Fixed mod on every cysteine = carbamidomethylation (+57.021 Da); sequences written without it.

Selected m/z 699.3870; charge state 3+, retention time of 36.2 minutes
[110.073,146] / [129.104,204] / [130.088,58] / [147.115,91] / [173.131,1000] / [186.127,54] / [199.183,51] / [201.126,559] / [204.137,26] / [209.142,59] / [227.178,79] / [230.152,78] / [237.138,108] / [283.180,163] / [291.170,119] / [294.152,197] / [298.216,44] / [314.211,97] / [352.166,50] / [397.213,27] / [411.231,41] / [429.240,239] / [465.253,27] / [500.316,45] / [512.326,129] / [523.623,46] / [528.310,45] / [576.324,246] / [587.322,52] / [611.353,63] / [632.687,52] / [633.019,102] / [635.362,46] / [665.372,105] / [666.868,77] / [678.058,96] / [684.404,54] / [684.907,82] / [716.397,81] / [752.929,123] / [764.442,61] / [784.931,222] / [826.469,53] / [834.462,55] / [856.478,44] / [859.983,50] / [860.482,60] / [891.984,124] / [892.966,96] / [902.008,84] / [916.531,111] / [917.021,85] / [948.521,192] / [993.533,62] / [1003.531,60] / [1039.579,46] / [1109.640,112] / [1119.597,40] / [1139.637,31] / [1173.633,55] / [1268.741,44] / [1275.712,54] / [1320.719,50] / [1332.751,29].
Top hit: SILDVHVNVGGRSSVPGKM(ox)K
Assignment confidence: 0.99
Modified residues: oxidation on M19
Calculated monoisotopic mass: 2095.1208 Da
Precursor mass error: +8.8 ppm
Matched intensity: 79%
From protein: Tyrosine aminotransferase (TAT, P17735)
Location: 16-35
Species: Homo sapiens
Ion assignments:
  110.073 Imm-H
  129.104 y1-18
  130.088 y1-17
  147.115 y1
  173.131 a2
  186.127 internal-GK
  199.183 internal-IL-28
  201.126 b2
  209.142 internal-VH-28
  227.178 internal-IL
  230.152 y2-64
  237.138 internal-VH
  283.180 internal-PGK
  294.152 y2
  314.211 b3
  352.166 internal-DVH
  411.231 b4-18
  429.240 b4
  465.253 internal-LDVH
  500.316 a5
  512.326 y5-64
  528.310 b5
  576.324 y5
  632.687 y18^3+
  633.019 y18^3+ isotope
  665.372 b6
  666.868 y13^2+
  678.058 precursor-64^3+
  684.404 y14-64^2+
  684.907 y14-64^2+ isotope
  716.397 y14^2+
  752.929 y15-64^2+
  764.442 b7
  784.931 y15^2+
  834.462 y16^2+
  859.983 y17-64^2+
  860.482 b8-18
  891.984 y17^2+
  902.008 b18^2+
  948.521 y18^2+

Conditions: This sample is of Homo sapiens origin. Method used for fragmentation: HCD.